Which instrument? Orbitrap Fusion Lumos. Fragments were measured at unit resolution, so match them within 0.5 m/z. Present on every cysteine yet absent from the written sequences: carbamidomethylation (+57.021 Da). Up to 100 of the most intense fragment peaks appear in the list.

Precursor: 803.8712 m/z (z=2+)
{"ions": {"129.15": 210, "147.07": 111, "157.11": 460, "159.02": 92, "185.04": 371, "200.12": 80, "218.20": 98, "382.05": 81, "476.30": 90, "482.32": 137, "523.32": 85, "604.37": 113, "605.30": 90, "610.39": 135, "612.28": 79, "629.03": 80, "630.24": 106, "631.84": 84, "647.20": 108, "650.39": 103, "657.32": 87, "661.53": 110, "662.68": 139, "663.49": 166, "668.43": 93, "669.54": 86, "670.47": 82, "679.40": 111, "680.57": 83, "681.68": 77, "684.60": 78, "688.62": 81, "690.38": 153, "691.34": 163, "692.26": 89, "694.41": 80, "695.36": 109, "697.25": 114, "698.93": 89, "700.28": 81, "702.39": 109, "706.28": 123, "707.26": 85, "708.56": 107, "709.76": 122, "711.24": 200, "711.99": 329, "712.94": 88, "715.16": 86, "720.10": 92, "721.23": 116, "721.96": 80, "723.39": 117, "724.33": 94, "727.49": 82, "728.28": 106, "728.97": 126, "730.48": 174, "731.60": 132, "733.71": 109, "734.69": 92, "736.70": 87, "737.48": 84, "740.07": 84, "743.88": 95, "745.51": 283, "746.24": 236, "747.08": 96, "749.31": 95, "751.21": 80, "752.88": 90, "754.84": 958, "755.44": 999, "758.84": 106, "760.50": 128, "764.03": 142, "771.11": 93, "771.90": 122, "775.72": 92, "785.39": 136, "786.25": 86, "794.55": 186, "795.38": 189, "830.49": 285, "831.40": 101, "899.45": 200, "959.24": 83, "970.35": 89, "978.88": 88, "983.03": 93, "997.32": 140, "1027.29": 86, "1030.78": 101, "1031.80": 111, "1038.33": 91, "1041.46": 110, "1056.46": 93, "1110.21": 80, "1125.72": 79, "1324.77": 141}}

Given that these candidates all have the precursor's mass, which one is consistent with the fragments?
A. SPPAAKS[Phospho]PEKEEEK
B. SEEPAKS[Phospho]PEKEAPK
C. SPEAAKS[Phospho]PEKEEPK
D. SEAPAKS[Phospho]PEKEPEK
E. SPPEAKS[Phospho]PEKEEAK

Answer: E
Matched b and y ions per candidate: 7 for A, 5 for B, 9 for C, 7 for D and 16 for E.

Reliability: high
Matched peaks:
- 129.15: y1-18
- 147.07: y1
- 157.11: a2
- 185.04: b2
- 200.12: y2-18
- 218.20: y2
- 476.30: y4
- 482.32: b5
- 604.37: y5
- 610.39: b6
- 679.40: b7-98
- 711.99: y12^2+
- 754.84: precursor-98^2+
- 830.49: y7
- 831.40: y7 M+1
- 899.45: y8-98
- 1125.72: y9
- 1324.77: y12-98